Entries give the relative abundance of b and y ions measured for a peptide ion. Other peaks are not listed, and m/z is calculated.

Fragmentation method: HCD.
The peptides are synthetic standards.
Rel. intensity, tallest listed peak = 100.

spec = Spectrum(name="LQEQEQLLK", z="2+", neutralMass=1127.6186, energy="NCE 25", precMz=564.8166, peakList=[
    (147.113, 16, "y(1)"),
    (242.150, 74, "b(2)"),
    (260.197, 11, "y(2)"),
    (371.193, 10, "b(3)"),
    (373.281, 7, "y(3)"),
    (379.724, 1, "y(6)^2"),
    (501.340, 7, "y(4)"),
    (508.275, 22, "y(8)^2"),
    (628.294, 3, "b(5)"),
    (630.382, 11, "y(5)"),
    (756.352, 2, "b(6)"),
    (758.441, 18, "y(6)"),
    (887.483, 100, "y(7)"),
    (982.520, 3, "b(8)"),
    (1015.542, 5, "y(8)")
])

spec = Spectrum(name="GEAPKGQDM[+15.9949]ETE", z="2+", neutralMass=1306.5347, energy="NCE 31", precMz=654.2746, peakList=[
    (148.060, 47, "y(1)"),
    (187.071, 100, "b(2)"),
    (249.108, 90, "y(2)"),
    (258.108, 43, "b(3)"),
    (392.185, 4, "b(8)^2"),
    (465.703, 16, "b(9)^2"),
    (483.256, 5, "b(5)"),
    (525.186, 7, "y(4)"),
    (525.724, 26, "y(9)^2"),
    (530.224, 11, "b(10)^2"),
    (561.243, 11, "y(10)^2"),
    (580.748, 28, "b(11)^2"),
    (668.336, 15, "b(7)"),
    (783.363, 26, "b(8)"),
    (930.399, 20, "b(9)"),
    (953.388, 6, "y(8)"),
    (1050.441, 38, "y(9)"),
    (1059.441, 36, "b(10)"),
    (1121.478, 11, "y(10)"),
    (1160.489, 4, "b(11)")
])

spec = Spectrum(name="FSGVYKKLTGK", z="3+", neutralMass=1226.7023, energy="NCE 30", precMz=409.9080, peakList=[
    (147.113, 5, "y(1)"),
    (204.134, 13, "y(2)"),
    (235.108, 11, "b(2)"),
    (273.684, 2, "y(5)^2"),
    (305.182, 13, "y(3)"),
    (418.266, 12, "y(4)"),
    (419.263, 26, "y(7)^2"),
    (468.797, 9, "y(8)^2"),
    (497.308, 50, "y(9)^2"),
    (540.824, 100, "y(10)^2"),
    (546.361, 18, "y(5)"),
    (674.456, 16, "y(6)"),
    (837.519, 25, "y(7)")
])

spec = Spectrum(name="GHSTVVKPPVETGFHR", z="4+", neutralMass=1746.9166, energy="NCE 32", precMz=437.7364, peakList=[
    (156.593, 6, "y(2)^2"),
    (175.119, 34, "y(1)"),
    (195.088, 51, "b(2)"),
    (230.127, 6, "y(3)^2"),
    (258.638, 8, "y(4)^2"),
    (282.120, 11, "b(3)"),
    (309.161, 16, "y(5)^2"),
    (312.178, 27, "y(2)"),
    (314.831, 4, "y(8)^3"),
    (347.182, 38, "y(9)^3"),
    (355.203, 3, "b(7)^2"),
    (383.167, 12, "b(4)"),
    (403.730, 29, "b(8)^2"),
    (423.217, 12, "y(7)^2"),
    (452.256, 12, "b(9)^2"),
    (459.246, 17, "y(3)"),
    (471.743, 42, "y(8)^2"),
    (482.236, 31, "b(5)"),
    (501.790, 17, "b(10)^2"),
    (516.268, 46, "y(4)"),
    (520.270, 100, "y(9)^2"),
    (525.276, 3, "b(15)^3"),
    (566.311, 8, "b(11)^2"),
    (581.304, 26, "b(6)"),
    (584.317, 4, "y(10)^2"),
    (617.315, 45, "y(5)"),
    (709.399, 6, "b(7)"),
    (746.358, 43, "y(6)"),
    (845.426, 16, "y(7)"),
    (942.479, 19, "y(8)"),
    (1039.532, 7, "y(9)")
])

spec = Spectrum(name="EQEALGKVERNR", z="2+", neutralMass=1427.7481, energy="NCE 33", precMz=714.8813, peakList=[
    (175.119, 34, "y(1)"),
    (258.108, 24, "b(2)"),
    (289.162, 17, "y(2)"),
    (387.151, 17, "b(3)"),
    (428.232, 15, "b(8)^2"),
    (429.749, 15, "y(7)^2"),
    (445.263, 29, "y(3)"),
    (458.188, 22, "b(4)"),
    (486.291, 13, "y(8)^2"),
    (521.809, 96, "y(9)^2"),
    (571.272, 8, "b(5)"),
    (574.306, 6, "y(4)"),
    (586.331, 29, "y(10)^2"),
    (627.826, 8, "b(11)^2"),
    (650.360, 100, "y(11)^2"),
    (673.374, 8, "y(5)"),
    (801.469, 7, "y(6)"),
    (855.457, 6, "b(8)"),
    (858.490, 27, "y(7)"),
    (971.574, 7, "y(8)"),
    (984.500, 10, "b(9)"),
    (1042.612, 11, "y(9)"),
    (1140.601, 7, "b(10)"),
    (1171.654, 9, "y(10)"),
    (1254.644, 21, "b(11)")
])

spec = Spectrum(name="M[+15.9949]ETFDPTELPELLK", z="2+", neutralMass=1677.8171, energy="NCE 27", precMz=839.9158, peakList=[
    (147.113, 5, "y(1)"),
    (260.197, 5, "y(2)"),
    (277.085, 47, "b(2)"),
    (373.281, 3, "y(3)"),
    (378.133, 27, "b(3)"),
    (520.305, 12, "y(9)^2"),
    (525.201, 4, "b(4)"),
    (577.819, 3, "y(10)^2"),
    (599.376, 38, "y(5)"),
    (640.228, 29, "b(5)"),
    (712.460, 15, "y(6)"),
    (841.503, 6, "y(7)"),
    (942.551, 5, "y(8)"),
    (967.371, 5, "b(8)"),
    (1039.603, 100, "y(9)"),
    (1080.455, 6, "b(9)"),
    (1154.630, 39, "y(10)"),
    (1301.699, 31, "y(11)"),
    (1306.551, 2, "b(11)"),
    (1402.746, 22, "y(12)")
])

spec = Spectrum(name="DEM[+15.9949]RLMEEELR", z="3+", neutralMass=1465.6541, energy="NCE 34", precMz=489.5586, peakList=[
    (175.119, 100, "y(1)"),
    (245.077, 20, "b(2)"),
    (274.610, 14, "b(4)^2"),
    (288.203, 62, "y(2)"),
    (331.152, 4, "b(5)^2"),
    (392.112, 2, "b(3)"),
    (417.246, 32, "y(3)"),
    (538.282, 20, "y(8)^2"),
    (546.288, 47, "y(4)"),
    (548.213, 21, "b(4)"),
    (611.800, 33, "y(9)^2"),
    (661.297, 22, "b(5)"),
    (675.331, 57, "y(5)"),
    (806.371, 16, "y(6)"),
    (919.455, 2, "y(7)"),
    (921.380, 3, "b(7)")
])

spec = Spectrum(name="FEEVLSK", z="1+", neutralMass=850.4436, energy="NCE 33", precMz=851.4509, peakList=[
    (147.113, 12, "y(1)"),
    (234.145, 29, "y(2)"),
    (277.118, 52, "b(2)"),
    (347.229, 42, "y(3)"),
    (406.161, 100, "b(3)"),
    (446.297, 17, "y(4)"),
    (505.229, 35, "b(4)"),
    (575.340, 8, "y(5)"),
    (618.313, 7, "b(5)"),
    (704.383, 5, "y(6)"),
    (705.345, 2, "b(6)")
])

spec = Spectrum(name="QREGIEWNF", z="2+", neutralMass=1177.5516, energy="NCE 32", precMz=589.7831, peakList=[
    (166.086, 29, "y(1)"),
    (280.129, 16, "y(2)"),
    (285.167, 4, "b(2)"),
    (357.182, 3, "b(6)^2"),
    (414.210, 2, "b(3)"),
    (450.222, 3, "b(7)^2"),
    (466.208, 2, "y(3)"),
    (471.231, 5, "b(4)"),
    (507.244, 4, "b(8)^2"),
    (584.315, 31, "b(5)"),
    (713.358, 100, "b(6)"),
    (899.437, 37, "b(7)"),
    (1013.480, 19, "b(8)")
])

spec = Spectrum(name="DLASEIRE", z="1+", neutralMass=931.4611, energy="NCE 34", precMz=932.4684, peakList=[
    (148.060, 1, "y(1)"),
    (229.118, 23, "b(2)"),
    (300.155, 26, "b(3)"),
    (304.162, 11, "y(2)"),
    (387.187, 11, "b(4)"),
    (417.246, 65, "y(3)"),
    (516.230, 18, "b(5)"),
    (546.288, 4, "y(4)"),
    (629.314, 4, "b(6)"),
    (633.320, 5, "y(5)"),
    (704.357, 5, "y(6)"),
    (785.415, 18, "b(7)"),
    (817.441, 100, "y(7)")
])

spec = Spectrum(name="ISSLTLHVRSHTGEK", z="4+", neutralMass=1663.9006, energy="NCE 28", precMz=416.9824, peakList=[
    (147.113, 6, "y(1)"),
    (201.123, 11, "b(2)"),
    (333.177, 3, "y(3)"),
    (350.853, 2, "y(9)^3"),
    (407.712, 3, "y(7)^2"),
    (422.230, 5, "y(11)^3"),
    (434.225, 5, "y(4)"),
    (457.246, 8, "y(8)^2"),
    (459.925, 15, "y(12)^3"),
    (488.935, 17, "y(13)^3"),
    (506.939, 2, "b(14)^3"),
    (517.946, 28, "y(14)^3"),
    (525.776, 29, "y(9)^2"),
    (582.318, 26, "y(10)^2"),
    (632.841, 100, "y(11)^2"),
    (689.383, 49, "y(12)^2"),
    (732.900, 13, "y(13)^2"),
    (814.417, 2, "y(7)"),
    (913.485, 2, "y(8)")
])